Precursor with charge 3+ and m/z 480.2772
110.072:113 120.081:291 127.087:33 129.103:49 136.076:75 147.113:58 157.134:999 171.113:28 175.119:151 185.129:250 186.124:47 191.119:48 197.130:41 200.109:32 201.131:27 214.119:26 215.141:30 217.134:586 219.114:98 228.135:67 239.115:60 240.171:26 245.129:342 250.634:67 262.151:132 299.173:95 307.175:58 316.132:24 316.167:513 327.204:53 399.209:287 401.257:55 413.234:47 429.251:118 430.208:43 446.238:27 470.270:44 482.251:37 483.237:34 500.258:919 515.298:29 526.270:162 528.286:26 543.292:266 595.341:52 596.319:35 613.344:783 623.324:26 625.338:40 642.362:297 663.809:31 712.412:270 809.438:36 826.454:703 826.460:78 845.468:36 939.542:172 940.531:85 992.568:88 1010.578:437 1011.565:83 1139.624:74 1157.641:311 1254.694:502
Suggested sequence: ALPFAINVLTHSR
How sure: about even, 50%
Lower-ranked matches: ALPFALNVLTHSR [about even, 50%]
I/L variants: identical fragment masses.
Measured neutral mass: 1437.810 Da
Interpreted peaks (best match):
157.134  a2
500.258  y4
613.344  y5
826.454  y7
217.134  int. PF-CO
316.167  int. PFA
1254.694  y11
1010.578  y9
245.129  int. PF
1157.641  y10
642.362  int. PFAINV
120.081  immonium F
399.209  y3
712.412  y6
543.292  int. PFAIN
185.129  b2
939.542  y8
175.119  y1
262.151  y2
429.251  b4
110.072  immonium H
219.114  int. FA
299.173  int. AIN
992.568  y9-H2O
1139.624  y10-H2O
250.634  y4++
228.135  int. IN
239.115  int. TH
307.175  y5++
401.257  a4
327.204  int. INV
191.119  int. FA-CO
186.124  int. NV-CO
470.270  y8++
197.130  int. LT-H2O
482.251  y4-H2O
596.319  y5-NH3
483.237  y4-NH3
200.109  y3++
215.141  int. LT
446.238  int. FAIN
214.119  int. NV

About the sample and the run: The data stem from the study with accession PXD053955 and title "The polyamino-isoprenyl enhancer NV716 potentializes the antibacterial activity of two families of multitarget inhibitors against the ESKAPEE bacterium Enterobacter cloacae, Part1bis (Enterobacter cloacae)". The biological source of the sample is Enterobacter cloacae. Experimental condition: strain: ATCC 23355; material: cell lysate; extract: streptavidin enrichment of click-labelled proteins. Protease for the digest: trypsin. Instrument for these spectra: Q Exactive Plus. Fragment peaks have been charge-reduced to 1+ wherever their charge could be determined.